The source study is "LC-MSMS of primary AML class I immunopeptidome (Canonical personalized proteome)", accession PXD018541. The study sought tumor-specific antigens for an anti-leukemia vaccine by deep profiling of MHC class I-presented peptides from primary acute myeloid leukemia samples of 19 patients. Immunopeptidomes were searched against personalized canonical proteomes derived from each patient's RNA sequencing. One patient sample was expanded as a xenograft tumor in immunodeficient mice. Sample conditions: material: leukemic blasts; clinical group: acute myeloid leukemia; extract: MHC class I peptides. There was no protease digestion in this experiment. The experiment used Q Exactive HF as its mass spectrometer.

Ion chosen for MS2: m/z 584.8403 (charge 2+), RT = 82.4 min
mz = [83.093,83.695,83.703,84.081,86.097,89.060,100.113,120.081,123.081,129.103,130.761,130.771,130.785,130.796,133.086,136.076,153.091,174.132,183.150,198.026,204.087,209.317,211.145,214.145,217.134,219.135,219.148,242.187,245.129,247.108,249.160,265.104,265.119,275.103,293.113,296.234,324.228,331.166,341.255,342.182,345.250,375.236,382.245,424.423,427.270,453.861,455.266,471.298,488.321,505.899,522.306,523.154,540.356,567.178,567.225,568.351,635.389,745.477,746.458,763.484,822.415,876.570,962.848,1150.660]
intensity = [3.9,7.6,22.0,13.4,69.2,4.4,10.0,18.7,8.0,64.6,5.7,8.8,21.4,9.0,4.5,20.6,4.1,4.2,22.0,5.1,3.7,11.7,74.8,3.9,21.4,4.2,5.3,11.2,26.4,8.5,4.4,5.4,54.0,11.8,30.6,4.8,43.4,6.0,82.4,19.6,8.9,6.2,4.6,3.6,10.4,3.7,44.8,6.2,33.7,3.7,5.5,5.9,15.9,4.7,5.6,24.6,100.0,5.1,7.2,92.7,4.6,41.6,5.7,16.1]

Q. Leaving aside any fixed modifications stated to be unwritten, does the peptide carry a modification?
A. No, there is none to report.

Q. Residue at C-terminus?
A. Leucine or isoleucine, symbol L/I.

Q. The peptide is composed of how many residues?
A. 9 amino acid residues.

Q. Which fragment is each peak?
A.
219.14 → y2
375.24 → y3
488.32 → y4
635.39 → y5
763.48 → y6
382.25 → y6^2+
876.57 → y7
293.11 → b2
471.30 → y4-NH3
745.48 → y6-H2O
746.46 → y6-NH3
275.10 → b2-H2O
265.12 → a2
242.19 → int IK
84.08 → imm K-NH3
86.10 → imm L/I
120.08 → imm F
136.08 → imm Y

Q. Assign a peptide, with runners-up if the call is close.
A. EYIKFLRSI
How sure: near certain
Other possibilities: none close

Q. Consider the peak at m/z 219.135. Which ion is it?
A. You are looking at y2 at m/z 219.135, which corresponds to the last 2 residues (SI), charge 1+.

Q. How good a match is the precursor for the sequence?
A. theoretical_mz=584.8399; error=+0.7 ppm.